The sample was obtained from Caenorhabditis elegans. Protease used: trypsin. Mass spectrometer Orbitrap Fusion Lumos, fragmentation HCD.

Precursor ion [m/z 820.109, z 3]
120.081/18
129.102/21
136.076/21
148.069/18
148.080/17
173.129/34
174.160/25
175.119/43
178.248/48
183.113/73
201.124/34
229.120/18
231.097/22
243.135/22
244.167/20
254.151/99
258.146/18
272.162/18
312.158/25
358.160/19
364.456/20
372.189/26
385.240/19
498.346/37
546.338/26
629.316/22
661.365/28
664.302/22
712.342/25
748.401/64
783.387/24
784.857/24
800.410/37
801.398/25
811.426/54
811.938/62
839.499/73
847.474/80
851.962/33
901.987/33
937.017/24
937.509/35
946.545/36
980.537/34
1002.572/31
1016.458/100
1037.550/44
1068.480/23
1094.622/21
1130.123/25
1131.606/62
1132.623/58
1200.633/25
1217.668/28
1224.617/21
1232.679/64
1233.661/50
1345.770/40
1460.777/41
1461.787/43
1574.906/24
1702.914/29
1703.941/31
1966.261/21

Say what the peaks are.
y1 = 175.119 | y5 = 546.338 | y6 = 661.365 | y7 = 748.401 | y8 = 847.474 | y9 = 946.545 | y11 = 1131.606 | y12 = 1232.679 | y13 = 1345.770 | y14 = 1460.777 | y16 = 1702.914 | y16^2 = 851.962 | y18^2 = 937.017 | y19^2 = 980.537 | y20^2 = 1037.550 | b2 = 201.124 | b3 = 272.162 | b4 = 385.240 | b2-H2O = 183.113 | b3-H2O = 254.151 | a2 = 173.129 | a3 = 244.167 | internal-VE = 229.120 | internal-EI = 243.135 | internal-SAV = 258.146 | internal-NSAV = 372.189 | y14 M+1 = 1461.787

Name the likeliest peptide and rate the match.
VTAINSAVEIDLTGQVVSDSVGKR
Assignment confidence: high

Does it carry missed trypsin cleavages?
1, located after K23.

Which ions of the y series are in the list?
y1, y5, y6, y7, y8, y9, y11, y12, y13, y14, y16, y18, y19 and y20.